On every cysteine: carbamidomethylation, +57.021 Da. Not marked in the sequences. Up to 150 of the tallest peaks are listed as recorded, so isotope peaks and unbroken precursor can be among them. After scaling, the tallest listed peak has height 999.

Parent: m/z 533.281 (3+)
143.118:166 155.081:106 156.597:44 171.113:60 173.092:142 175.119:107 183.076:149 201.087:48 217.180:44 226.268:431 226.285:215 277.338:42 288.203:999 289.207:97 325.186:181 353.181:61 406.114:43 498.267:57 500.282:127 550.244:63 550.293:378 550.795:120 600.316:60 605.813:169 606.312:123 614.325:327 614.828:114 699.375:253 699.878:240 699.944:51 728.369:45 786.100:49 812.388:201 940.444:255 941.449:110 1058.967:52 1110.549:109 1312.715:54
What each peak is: y1+ +R = 175.119, y2+ +L = 288.203, y4+ +PD = 500.282, y9++ = 550.293, y10++ +Q = 614.325, y12++ +GL = 699.375, b2+ +EA = 201.087, y8-NH3++ = 498.267, y10-NH3++ = 605.813, b2-H2O+ = 183.076, b4-H2O+ = 353.181, a2+ = 173.092, int GL-CO = 143.118, int GL = 171.113, y2+ 13C = 289.207, y9++ 13C = 550.795, y10-NH3++ 13C = 606.312, y10++ 13C = 614.828, y12++ 13C = 699.878
Sequences that fit:
1. EAGLQSNRLEPDLR | 0.90
Modifications: none
Formula: C66H112N22O24
Share of listed intensity explained: 63%
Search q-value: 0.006
Measured neutral mass: 1596.821 Da
Order taken from the database: E1-A2, G3-L4, S6-E10, P11-D12

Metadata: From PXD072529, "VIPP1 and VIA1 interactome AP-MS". Species listed for the study: Synechocystis sp. PCC 6803 and Chlamydomonas reinhardtii. Recorded for this sample: extract: co-immunoprecipitation eluate, in-gel trypsin digest. Enzyme: trypsin. The spectra were recorded with HCD fragmentation.